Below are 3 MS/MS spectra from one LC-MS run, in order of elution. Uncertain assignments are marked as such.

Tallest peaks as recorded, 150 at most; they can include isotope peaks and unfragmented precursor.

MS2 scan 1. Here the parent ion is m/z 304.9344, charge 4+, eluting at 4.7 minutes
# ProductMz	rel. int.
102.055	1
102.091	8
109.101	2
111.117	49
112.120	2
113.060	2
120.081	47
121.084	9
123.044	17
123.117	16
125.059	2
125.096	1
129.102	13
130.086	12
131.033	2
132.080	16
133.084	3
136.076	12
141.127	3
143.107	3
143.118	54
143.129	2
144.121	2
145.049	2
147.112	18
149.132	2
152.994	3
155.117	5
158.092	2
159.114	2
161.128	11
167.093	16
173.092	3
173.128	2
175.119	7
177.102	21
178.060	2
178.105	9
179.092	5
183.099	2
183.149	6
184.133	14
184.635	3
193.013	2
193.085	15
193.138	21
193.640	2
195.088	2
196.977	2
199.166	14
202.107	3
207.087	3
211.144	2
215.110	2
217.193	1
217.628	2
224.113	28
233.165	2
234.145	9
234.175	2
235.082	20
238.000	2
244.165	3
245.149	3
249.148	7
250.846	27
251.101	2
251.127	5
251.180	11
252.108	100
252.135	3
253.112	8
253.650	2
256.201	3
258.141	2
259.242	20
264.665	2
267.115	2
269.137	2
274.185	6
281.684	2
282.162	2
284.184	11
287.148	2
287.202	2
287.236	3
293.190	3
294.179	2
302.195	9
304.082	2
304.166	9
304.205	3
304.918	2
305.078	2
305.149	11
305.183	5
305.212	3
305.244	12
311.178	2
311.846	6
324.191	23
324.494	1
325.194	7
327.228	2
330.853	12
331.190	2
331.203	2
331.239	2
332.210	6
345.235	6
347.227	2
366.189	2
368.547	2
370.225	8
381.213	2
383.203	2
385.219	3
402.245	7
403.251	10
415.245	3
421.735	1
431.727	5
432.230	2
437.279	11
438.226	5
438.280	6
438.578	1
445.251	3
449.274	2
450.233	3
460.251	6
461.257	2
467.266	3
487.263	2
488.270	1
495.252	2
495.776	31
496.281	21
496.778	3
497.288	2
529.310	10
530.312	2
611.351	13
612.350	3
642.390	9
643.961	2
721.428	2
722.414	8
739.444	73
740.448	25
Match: ILGH[Carbamidomethyl]PIERPK
Confidence: likely
Also possible: [Carbamidomethyl]-ILGHPIERPK [unlikely]
Peak assignments for the first candidate: 102.06 imm(E); 129.10 y1-H2O; 130.09 y1-NH3; 147.11 y1; 244.17 y2; 256.20 a3; 311.85 y7^3+; 330.85 y8^3+; 331.19 y8^3+ 13C; 368.55 y9^3+; 370.23 y6^2+; 383.20 internal-ERP; 467.27 y7^2+; 487.26 y8-NH3^2+; 495.78 y8^2+; 496.28 y8^2+ 13C; 496.78 y8^2+ 13C2; 529.31 y4; 530.31 y4 13C; 642.39 y5; 721.43 y6-H2O; 722.41 y6-NH3; 739.44 y6; 740.45 y6 13C

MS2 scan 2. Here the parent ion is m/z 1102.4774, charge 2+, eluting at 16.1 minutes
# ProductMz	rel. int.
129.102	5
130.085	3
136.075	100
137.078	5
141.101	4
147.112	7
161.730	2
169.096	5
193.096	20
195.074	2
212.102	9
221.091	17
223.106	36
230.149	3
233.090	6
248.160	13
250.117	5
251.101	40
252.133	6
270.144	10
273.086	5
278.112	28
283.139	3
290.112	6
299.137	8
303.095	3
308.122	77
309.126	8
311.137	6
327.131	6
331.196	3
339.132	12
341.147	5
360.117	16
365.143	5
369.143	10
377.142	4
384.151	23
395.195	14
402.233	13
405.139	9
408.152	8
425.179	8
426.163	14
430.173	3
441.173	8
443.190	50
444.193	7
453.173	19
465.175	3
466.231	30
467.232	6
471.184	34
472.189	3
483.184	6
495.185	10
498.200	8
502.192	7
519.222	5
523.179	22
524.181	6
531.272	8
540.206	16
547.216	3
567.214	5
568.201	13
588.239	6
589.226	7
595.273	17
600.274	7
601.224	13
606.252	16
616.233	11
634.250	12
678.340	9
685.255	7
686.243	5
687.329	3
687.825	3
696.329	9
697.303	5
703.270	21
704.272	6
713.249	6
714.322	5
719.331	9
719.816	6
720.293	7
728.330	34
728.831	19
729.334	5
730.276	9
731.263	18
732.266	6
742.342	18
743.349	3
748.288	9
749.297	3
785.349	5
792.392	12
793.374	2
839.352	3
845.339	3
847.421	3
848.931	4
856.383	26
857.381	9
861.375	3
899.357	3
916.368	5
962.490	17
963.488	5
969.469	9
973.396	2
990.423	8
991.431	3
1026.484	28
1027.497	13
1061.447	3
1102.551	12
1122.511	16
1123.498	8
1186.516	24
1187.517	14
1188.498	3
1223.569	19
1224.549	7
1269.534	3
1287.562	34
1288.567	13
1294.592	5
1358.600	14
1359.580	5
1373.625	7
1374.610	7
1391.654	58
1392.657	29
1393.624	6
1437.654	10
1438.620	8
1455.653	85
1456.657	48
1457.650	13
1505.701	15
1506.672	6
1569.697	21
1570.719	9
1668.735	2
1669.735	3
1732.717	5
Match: SYGYYNPATC[Carbamidomethyl]GLNFEAM[Oxidation]TK isolated at M+1
Confidence: confident
Peak assignments: 129.10 y1-H2O; 130.09 y1-NH3; 136.08 imm(Y); 137.08 imm(Y) 13C; 141.10 internal-PA-CO; 147.11 y1; 169.10 internal-PA; 193.10 internal-YG-CO; 212.10 internal-NP; 221.09 internal-YG; 223.11 a2; 230.15 y2-H2O; 233.09 b2-H2O; 248.16 y2; 250.12 internal-YN-CO; 251.10 b2; 252.13 internal-PAT-H2O; 270.14 internal-PAT; 278.11 internal-YN; 283.14 internal-NPA; 290.11 b3-H2O; 299.14 internal-YY-CO; 308.12 b3; 309.13 b3 13C; 327.13 internal-YY; 331.20 y3-CH4SO; 384.15 internal-YGY; 395.20 y3; 402.23 y4-CH4SO; 430.17 internal-PATC[Carbamidomethyl]; 441.17 internal-YYN; 443.19 a4; 444.19 a4 13C; 453.17 b4-H2O; 466.23 y4; 467.23 y4 13C; 471.18 b4; 472.19 b4 13C; 495.19 internal-FEAM[Oxidation]; 498.20 internal-GYYN; 531.27 y5-CH4SO; 547.22 internal-YGYY; 595.27 y5; 600.27 internal-PATC[Carbamidomethyl]GL; 606.25 a5; 616.23 b5-H2O; 634.25 b5; 678.34 y6-CH4SO; 696.33 y13-CH4SO^2+; 719.33 y13-H2O^2+; 719.82 y13-NH3^2+; 720.29 a6; 728.33 y13^2+; 728.83 y13^2+ 13C; 729.33 y13^2+ 13C2; 730.28 b6-H2O; 731.26 b6-NH3; 732.27 b6-NH3 13C; 742.34 y6; 743.35 y6 13C; 748.29 b6; 749.30 b6 13C; 785.35 y14^2+; 839.35 y7-NH3; 845.34 b7; 856.38 y7; 857.38 y7 13C; 899.36 b8-NH3; 962.49 y9-CH4SO; 963.49 y9-CH4SO 13C; 969.47 y8; 1026.48 y9; 1122.51 y10-CH4SO; 1186.52 y10; 1187.52 y10 13C; 1223.57 y11-CH4SO; 1287.56 y11; 1288.57 y11 13C; 1358.60 y12; 1391.65 y13-CH4SO; 1392.66 y13-CH4SO 13C; 1437.65 y13-H2O; 1438.62 y13-NH3; 1455.65 y13; 1456.66 y13 13C; 1457.65 y13 13C2; 1505.70 y14-CH4SO; 1569.70 y14

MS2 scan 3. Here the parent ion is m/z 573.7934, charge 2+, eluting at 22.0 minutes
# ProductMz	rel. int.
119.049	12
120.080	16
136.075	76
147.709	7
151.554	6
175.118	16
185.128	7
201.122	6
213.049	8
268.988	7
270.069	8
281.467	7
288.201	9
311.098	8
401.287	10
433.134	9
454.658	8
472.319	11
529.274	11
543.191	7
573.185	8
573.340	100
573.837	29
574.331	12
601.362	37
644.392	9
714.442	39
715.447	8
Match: D[Dehydrated]DGYLEAILR
Confidence: possible
Also possible: DD[Dehydrated]GYLEAILR [possible]
Peak assignments for the first candidate: 136.08 imm(Y); 175.12 y1; 185.13 internal-AI; 213.05 b2; 270.07 b3; 288.20 y2; 401.29 y3; 433.13 b4; 472.32 y4; 601.36 y5; 714.44 y6; 715.45 y6 13C

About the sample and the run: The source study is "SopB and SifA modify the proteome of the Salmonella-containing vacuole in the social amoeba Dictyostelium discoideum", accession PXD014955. The study's record names Dictyostelium discoideum and Salmonella enterica subsp. enterica serovar Typhimurium str. 14028S. Sample details: fraction: gel slice 6. Digestion was done with trypsin. The instrument in this experiment was Q Exactive; ions were fragmented by HCD.